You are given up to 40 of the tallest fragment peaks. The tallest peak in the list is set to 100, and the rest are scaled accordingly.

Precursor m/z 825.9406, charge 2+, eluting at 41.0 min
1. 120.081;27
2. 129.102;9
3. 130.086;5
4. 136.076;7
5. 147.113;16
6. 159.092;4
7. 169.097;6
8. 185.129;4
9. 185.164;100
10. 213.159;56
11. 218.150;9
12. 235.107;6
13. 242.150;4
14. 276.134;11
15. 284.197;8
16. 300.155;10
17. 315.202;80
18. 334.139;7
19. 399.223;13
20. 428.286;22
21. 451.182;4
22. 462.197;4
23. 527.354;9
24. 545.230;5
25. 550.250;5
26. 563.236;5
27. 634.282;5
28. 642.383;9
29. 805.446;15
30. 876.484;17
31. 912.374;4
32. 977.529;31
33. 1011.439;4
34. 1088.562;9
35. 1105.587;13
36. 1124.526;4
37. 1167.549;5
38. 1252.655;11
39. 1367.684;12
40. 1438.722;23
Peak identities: 120.081 imm(F), 129.102 y1-H2O, 130.086 y1-NH3, 136.076 imm(Y), 147.113 y1, 169.097 int(PA), 185.129 int(IA), 185.164 a2, 213.159 b2, 218.150 y2, 235.107 int(AY), 276.134 int(FQ), 284.197 b3, 300.155 int(IAD), 315.202 y3, 334.139 int(ADF), 399.223 b4, 428.286 y4, 451.182 int(TAYD), 462.197 int(ADFQ), 527.354 y5, 642.383 y6, 805.446 y7, 876.484 y8, 977.529 y9, 1088.562 y10-NH3, 1105.587 y10, 1124.526 b10, 1252.655 y11, 1367.684 y12, 1438.722 y13
Peptide: VIADFQTAYDVLPAK - confident
Mods: none
Elemental formula: C77H119N17O23
Calculated mass: 1649.8665 Da
Share of listed intensity explained: 93%
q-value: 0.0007
Measured neutral mass: 1649.867 Da
Residues whose order the peaks leave open: V1-I2

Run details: Digested with trypsin. Peptides were fragmented with HCD and the spectra were recorded on Q Exactive HF.